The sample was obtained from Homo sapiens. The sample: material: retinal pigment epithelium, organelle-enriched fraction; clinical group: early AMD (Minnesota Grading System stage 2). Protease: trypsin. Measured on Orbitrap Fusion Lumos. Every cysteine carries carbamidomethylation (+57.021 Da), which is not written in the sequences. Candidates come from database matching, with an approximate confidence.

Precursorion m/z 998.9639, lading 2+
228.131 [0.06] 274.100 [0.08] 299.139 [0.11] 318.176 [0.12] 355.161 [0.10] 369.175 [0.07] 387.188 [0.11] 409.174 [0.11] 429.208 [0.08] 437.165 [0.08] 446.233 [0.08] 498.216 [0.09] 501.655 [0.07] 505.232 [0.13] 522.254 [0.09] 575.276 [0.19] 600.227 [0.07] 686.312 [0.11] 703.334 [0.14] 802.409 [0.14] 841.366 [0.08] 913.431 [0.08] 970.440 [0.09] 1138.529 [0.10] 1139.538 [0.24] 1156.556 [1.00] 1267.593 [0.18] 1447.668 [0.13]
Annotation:
* 318.176 = y3
* 446.233 = y4
* 575.276 = y5
* 703.334 = y6
* 802.409 = y7
* 1156.556 = y10
* 1447.668 = y12
* 387.188 = b4
* 841.366 = b7
* 429.208 = y4-NH3
* 686.312 = y6-NH3
* 913.431 = y8-NH3
* 1138.529 = y10-H2O
* 1139.538 = y10-NH3
* 1267.593 = y11-NH3
* 369.175 = b4-H2O
* 228.131 = int. QV
* 274.100 = int. GTD
* 355.161 = int. QPE
* 437.165 = int. GTDY
Proposed sequence: IGTDYYQPEQVQEQNGK [confident]
Formula: C86H129N23O32 | Explained intensity: 81% | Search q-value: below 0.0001 | From protein: Interphotoreceptor matrix proteoglycan 2 (IMPG2, Q9BZV3) | Taxon: Homo sapiens | Measured neutral mass: 1995.913 Da | Residues the ladder does not order: I1-D4, Y6-Q7, P8-Q10, N15-K17